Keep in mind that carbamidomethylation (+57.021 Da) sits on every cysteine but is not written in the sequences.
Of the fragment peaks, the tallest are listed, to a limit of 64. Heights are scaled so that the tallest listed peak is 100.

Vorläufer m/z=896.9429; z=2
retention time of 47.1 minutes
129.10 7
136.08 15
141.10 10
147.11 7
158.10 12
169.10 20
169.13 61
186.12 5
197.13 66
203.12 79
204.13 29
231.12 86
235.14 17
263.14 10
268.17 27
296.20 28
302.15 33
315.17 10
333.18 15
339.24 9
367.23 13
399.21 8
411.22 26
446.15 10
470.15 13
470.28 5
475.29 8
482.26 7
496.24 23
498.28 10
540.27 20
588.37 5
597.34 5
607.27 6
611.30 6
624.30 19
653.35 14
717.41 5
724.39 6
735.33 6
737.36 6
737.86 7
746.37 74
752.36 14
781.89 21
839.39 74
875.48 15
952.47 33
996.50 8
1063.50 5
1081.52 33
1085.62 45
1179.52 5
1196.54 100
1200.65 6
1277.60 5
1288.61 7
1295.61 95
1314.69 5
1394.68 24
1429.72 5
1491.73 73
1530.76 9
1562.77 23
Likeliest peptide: MVAPVVDEISQQYEGK [secure, 99%]
PTMs: none
Molecular formula: C78H125N19O27S
Error: -0.0 ppm
Cleavages seen: 14 of 15
From protein: Thioredoxin (trxA, P52231)
Residues: 37-52
Taxon: Synechocystis sp.
Residues whose order the peaks leave open: M1-V2
Identified fragments: 129.10 -> y(1)-H2O | 136.08 -> Imm-Y | 141.10 -> internal-AP-CO | 147.11 -> y(1) | 169.10 -> internal-AP | 169.13 -> internal-PV-CO | 186.12 -> y(2)-H2O | 197.13 -> internal-PV | 203.12 -> a(2) | 204.13 -> y(2) | 231.12 -> b(2) | 268.17 -> internal-VAP | 296.20 -> internal-PVV | 302.15 -> b(3) | 315.17 -> y(3)-H2O | 333.18 -> y(3) | 367.23 -> internal-VAPV | 399.21 -> b(4) | 411.22 -> internal-PVVD | 470.28 -> a(5) | 496.24 -> y(4) | 498.28 -> b(5) | 540.27 -> internal-PVVDE | 597.34 -> b(6) | 607.27 -> y(5)-NH3 | 624.30 -> y(5) | 653.35 -> internal-PVVDEI | 735.33 -> y(6)-NH3 | 737.36 -> y(13)-H2O^2+ | 737.86 -> y(13)-NH3^2+ | 746.37 -> y(13)^2+ | 752.36 -> y(6) | 781.89 -> y(14)^2+ | 839.39 -> y(7) | 952.47 -> y(8) | 1063.50 -> y(9)-H2O | 1081.52 -> y(9) | 1179.52 -> y(10)-NH3 | 1196.54 -> y(10) | 1277.60 -> y(11)-H2O | 1295.61 -> y(11) | 1394.68 -> y(12) | 1491.73 -> y(13) | 1562.77 -> y(14)

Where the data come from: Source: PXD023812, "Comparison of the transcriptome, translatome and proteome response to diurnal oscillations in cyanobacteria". Sample source (organism): Synechocystis sp. PCC 6803 substr. GT-I. The sample: strain: PCC 6803 substrain GT-I; material: cells; medium: BG-11; setting: turbidostat photobioreactor, artificial day-night light regime, 7% CO2. The protein sample was treated with trypsin for digestion. Data were collected with HCD fragmentation on Q Exactive HF.